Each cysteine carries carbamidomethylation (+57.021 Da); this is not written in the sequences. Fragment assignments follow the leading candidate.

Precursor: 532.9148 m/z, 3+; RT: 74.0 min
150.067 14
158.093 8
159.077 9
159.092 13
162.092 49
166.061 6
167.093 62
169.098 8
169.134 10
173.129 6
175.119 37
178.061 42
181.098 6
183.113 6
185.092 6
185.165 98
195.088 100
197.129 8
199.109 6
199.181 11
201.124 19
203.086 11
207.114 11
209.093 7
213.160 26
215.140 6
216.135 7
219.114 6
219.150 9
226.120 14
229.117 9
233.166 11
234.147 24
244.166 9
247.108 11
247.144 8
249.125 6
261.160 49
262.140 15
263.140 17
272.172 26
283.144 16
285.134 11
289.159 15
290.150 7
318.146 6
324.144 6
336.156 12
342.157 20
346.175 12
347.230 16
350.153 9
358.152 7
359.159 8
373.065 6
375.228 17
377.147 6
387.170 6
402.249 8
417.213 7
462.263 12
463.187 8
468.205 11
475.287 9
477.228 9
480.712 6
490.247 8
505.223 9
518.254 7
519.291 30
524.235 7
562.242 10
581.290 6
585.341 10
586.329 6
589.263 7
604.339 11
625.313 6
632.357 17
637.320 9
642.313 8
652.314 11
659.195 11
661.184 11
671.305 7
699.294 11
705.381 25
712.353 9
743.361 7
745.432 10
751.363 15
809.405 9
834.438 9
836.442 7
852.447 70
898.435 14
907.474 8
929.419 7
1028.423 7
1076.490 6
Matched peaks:
m/z 262.14: y(2) +DK
m/z 375.23: y(3) +L
m/z 490.25: y(4) +D
m/z 637.32: y(5) +F
m/z 751.36: y(6) +N
m/z 898.44: y(7) +F
m/z 518.25: y(8)^2+ +H
m/z 195.09: b(2) +GH
m/z 342.16: b(3) +F
m/z 505.22: b(4) +Y
m/z 562.24: b(5) +G
m/z 699.29: b(6) +H
m/z 350.15: b(6)^2+
m/z 480.71: b(8)^2+ +FN
m/z 324.14: b(3)-18
m/z 167.09: a(2)
m/z 477.23: a(4)
m/z 671.31: a(6)
m/z 358.15: int. YGH
m/z 377.15: int. NFD
Top candidate: GHFYGHFNFDLDK (confident, 99%)
Formula: C76H97N19O20 | Precursor error: +4.3 ppm | Intensity explained: 24% | Bond coverage: 10 of 12 | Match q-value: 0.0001 | Neutral mass: 1595.723 Da | Order taken from the database: G1-H2, D12-K13
Looks chimeric with: VIFTEQTVK (2+), giving b(2) 213.16, y(3) 347.23, y(4) 475.29, y(6) 705.38, y(7) 852.45

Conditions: Species: Bombyx mori. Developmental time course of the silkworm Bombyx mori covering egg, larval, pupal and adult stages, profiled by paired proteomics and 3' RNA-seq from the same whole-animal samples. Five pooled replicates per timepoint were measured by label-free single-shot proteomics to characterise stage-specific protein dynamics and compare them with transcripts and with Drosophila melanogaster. The sample: material: whole animal; time: egg, freshly laid (white); stage: egg. The digesting enzyme was trypsin. Tandem mass spectra were obtained on Orbitrap Exploris 480 by means of HCD fragmentation.